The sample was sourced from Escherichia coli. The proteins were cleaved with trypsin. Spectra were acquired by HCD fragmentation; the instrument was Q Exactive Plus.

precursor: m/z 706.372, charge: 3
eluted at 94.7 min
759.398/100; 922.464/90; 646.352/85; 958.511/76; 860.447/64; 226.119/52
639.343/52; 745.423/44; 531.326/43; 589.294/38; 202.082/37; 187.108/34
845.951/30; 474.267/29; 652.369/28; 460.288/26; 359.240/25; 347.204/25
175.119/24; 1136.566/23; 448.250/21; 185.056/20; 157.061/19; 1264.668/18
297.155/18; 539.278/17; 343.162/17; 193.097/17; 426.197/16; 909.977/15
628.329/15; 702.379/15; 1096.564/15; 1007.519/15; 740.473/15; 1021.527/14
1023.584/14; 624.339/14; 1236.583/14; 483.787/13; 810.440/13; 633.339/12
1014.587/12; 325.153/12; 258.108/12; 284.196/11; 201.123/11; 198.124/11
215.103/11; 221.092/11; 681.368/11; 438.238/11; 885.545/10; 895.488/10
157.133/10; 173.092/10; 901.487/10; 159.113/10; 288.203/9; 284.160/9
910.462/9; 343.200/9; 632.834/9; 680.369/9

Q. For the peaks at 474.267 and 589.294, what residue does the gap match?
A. The interval measures 115.027 and matches aspartate (D), residue mass 115.027.

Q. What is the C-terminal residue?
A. The residue is arginine (R).

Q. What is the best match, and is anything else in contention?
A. SNPQAELIKDVYGIDDALR
Confidence in the match: high, 90%

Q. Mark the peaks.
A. 759.40 (y7), 922.46 (y8), 958.51 (y17^2), 226.12 (PQ internal), 639.34 (y17^3), 589.29 (y5), 202.08 (b2), 187.11 (DV-28 internal), 845.95 (y15^2), 474.27 (y4), 652.37 (PQAELI internal), 359.24 (y3), 175.12 (y1), 1136.57 (y10), 185.06 (b2-17), 297.16 (PQA internal), 193.10 (YG-28 internal), 426.20 (PQAE internal), 909.98 (y16^2), 702.38 (y6), 1096.56 (b10), 1021.53 (y9), 810.44 (y14^2), 633.34 (y11^2 iso1), 198.12 (PQ-28 internal), 215.10 (DV internal), 221.09 (YG internal), 288.20 (y2), 343.20 (KDV internal), 632.83 (y11^2), 680.37 (y12-18^2)
Probably mixed in: ATSTISVGYDNFDVDALTAR (3+), giving 173.09 (b2), 347.20 (y3), 460.29 (y4), 531.33 (y5), 646.35 (y6), 745.42 (y7), 860.45 (y8), 1007.52 (y9), 1236.58 (y11)